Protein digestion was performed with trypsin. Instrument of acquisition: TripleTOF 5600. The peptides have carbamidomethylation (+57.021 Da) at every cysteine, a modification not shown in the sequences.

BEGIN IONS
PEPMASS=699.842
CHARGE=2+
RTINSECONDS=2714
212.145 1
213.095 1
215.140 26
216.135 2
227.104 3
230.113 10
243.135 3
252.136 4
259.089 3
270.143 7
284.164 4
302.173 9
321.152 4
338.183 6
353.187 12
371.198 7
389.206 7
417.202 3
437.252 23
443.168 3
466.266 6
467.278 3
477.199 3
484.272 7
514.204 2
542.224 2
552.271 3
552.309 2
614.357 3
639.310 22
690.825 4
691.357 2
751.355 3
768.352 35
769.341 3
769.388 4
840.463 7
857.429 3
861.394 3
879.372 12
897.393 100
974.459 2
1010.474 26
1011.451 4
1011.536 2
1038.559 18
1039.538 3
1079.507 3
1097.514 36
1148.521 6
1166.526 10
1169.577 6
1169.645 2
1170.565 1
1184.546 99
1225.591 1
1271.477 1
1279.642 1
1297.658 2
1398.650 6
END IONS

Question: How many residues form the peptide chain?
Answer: Its length is 12 residues.

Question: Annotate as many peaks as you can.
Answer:
338.183 y2 +YR
437.252 y3 +V
639.310 y5 +SD
768.352 y6 +E
897.393 y7 +E
1010.474 y8 +I
1097.514 y9 +S
1184.546 y10 +S
215.140 b2 +TL
302.173 b3 +S
389.206 b4 +S
321.152 y2-NH3
1079.507 y9-H2O
1166.526 y10-H2O
284.164 b3-H2O
371.198 b4-H2O
484.272 b5-H2O
243.135 internal-IE
417.202 internal-SSIE

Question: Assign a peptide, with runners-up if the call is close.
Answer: TLSSIEESDVYR
Probability: 0.99

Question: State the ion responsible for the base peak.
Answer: The m/z 897.393 peak is y7, meaning the last 7 residues (EESDVYR), charge 1+.

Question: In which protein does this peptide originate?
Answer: PDZ and LIM domain protein 3 (A0A8C7QMC9), residues 176 to 187.

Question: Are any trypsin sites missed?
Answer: Missed cleavages: none.